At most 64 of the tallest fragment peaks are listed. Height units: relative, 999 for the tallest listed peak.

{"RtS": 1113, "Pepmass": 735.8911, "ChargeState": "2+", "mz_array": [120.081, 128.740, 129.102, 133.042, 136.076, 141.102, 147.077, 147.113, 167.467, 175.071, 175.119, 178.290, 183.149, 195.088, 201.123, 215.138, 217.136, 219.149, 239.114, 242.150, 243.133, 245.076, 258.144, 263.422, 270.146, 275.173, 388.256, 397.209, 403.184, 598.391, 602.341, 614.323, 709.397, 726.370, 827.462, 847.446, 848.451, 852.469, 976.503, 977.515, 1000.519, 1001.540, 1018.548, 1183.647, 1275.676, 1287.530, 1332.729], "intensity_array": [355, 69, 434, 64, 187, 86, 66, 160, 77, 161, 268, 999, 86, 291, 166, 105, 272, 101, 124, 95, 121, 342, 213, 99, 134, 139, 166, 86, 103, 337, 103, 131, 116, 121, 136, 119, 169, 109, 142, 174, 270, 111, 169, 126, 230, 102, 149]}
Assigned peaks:
mz,ion
147.113,y(1)
275.173,y(2)
388.256,y(3)
598.391,y(5)
827.462,y(7)
1183.647,y(10)
175.071,b(2)
403.184,b(4)
129.102,y(1)-18
258.144,y(2)-17
270.146,b(3)-18
147.077,a(2)
Proposed peptides: {"SSIDLQNDPIIQK": 0.99}
Modifications: none; Elemental formula: C63H107N17O23; Monoisotopic mass: 1469.7726 Da; Intensity explained: 26%; Bond coverage: 8 of 12; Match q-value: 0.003; Protein: RNA exonuclease 5 (Rexo5, A0A1Z1GHX5); Position in protein: 163-175

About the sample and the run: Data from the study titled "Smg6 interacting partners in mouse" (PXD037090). Biological source: Mus musculus. Experimental condition: material: chromatoid body from testis; genotype: control (Smg6 floxed, Ngn3-Cre negative); extract: DDX4 immunoprecipitation (chromatoid body isolation). enzyme=trypsin. Instrument used: LTQ Orbitrap Elite. Fragmentation used: HCD.